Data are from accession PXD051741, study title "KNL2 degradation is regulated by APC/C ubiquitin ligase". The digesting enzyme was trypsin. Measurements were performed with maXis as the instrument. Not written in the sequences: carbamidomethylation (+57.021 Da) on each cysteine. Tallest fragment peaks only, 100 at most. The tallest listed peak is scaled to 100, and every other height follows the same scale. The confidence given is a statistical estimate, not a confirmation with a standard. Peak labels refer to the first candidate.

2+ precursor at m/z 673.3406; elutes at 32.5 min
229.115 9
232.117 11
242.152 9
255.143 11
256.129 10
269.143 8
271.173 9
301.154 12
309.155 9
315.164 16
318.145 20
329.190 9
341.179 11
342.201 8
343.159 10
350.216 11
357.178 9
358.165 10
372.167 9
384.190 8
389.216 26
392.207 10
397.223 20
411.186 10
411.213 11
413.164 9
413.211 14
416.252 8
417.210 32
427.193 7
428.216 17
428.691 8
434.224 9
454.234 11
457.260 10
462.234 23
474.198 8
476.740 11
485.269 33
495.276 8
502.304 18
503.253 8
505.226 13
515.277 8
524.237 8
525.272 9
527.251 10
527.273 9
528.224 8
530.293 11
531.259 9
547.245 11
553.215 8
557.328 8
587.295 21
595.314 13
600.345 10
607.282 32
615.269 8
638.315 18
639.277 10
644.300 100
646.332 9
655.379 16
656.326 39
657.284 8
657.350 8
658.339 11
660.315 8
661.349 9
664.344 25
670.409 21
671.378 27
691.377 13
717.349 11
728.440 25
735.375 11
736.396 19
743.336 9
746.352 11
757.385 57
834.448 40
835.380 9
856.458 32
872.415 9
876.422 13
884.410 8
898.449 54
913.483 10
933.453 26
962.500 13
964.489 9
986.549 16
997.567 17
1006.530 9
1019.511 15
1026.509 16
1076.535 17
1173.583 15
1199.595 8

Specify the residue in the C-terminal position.
Arginine, R.

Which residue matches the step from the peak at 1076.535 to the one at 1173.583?
The peaks are 97.048 apart, matching proline (P) with residue mass 97.053.

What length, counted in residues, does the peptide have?
A total of 12 residues.

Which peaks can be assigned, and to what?
| m/z | ion |
|---|---|
| 644.300 | y5+ |
| 757.385 | y6+ |
| 417.210 | internal-PGYV |
| 856.458 | y7+ |
| 664.344 | precursor-H2O++ |
| 587.295 | y10++ |
| 318.145 | internal-PGY |
| 1076.535 | y9+ |
| 1173.583 | y10+ |
| 1019.511 | y8+ |
| 547.245 | y4+ |
| 530.293 | internal-PGYVI |
| 256.129 | internal-TPG |
| 309.155 | b4-H2O+ |
| 242.152 | a3+ |

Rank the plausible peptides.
{"ATPGYVIPEENR": "very strong"}

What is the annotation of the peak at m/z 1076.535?
Peak at m/z 1076.535, assigned y9+: the last 9 residues (GYVIPEENR), charge 1+.

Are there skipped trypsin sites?
Missed sites: 0.

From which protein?
(thale cress) hypothetical protein (AN1_LOCUS26742, A0A654GF01), residues 404 to 415 (not unique: other genes encoding it, 2).